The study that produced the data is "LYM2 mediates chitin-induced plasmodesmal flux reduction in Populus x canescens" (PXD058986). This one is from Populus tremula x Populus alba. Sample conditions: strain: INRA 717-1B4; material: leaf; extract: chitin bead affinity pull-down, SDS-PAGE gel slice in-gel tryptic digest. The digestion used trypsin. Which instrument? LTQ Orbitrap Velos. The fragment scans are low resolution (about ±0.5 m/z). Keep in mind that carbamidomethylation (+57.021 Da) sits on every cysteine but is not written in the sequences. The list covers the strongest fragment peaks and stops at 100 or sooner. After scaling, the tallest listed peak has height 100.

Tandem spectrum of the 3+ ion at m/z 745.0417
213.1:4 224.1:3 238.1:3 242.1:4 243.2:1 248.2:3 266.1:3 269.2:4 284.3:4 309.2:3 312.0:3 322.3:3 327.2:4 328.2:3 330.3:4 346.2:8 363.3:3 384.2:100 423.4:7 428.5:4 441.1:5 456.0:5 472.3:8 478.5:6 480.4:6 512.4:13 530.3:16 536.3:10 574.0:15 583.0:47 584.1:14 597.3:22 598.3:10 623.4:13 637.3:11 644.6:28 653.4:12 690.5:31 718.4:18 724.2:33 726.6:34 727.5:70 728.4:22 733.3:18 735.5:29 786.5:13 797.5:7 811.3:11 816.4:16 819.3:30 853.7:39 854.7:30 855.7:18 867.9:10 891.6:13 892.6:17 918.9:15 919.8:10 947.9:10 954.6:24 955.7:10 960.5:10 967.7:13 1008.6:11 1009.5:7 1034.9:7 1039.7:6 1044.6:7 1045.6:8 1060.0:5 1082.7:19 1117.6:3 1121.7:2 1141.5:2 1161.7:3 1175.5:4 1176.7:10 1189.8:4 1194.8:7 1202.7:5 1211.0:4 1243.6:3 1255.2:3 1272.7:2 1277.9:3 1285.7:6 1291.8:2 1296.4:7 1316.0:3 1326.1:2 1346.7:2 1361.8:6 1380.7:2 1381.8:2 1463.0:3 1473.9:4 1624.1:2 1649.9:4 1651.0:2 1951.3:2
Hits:
1. [Gln->pyro-Glu]-QATNQALSLLQDNYPEFVAK, probability 95%
Mods: cyclisation to pyroglutamate on the N-terminus | Elemental formula: C100H153N25O33 | Monoisotopic mass: 2232.1063 Da | Precursor mass error: -1.3 ppm | Cleavages seen: 10 of 19 | Observed mass: 2232.103 Da
Peak labels:
284.3  b3
512.4  b10²⁺
597.3  b6
598.3  b6 isotope
653.4  y11-H2O²⁺
690.5  y6
797.5  b8
819.3  y14²⁺
853.7  y7
892.6  b9-H2O
918.9  y16²⁺
967.7  y8
1008.6  b18²⁺
1082.7  y9
1380.7  b13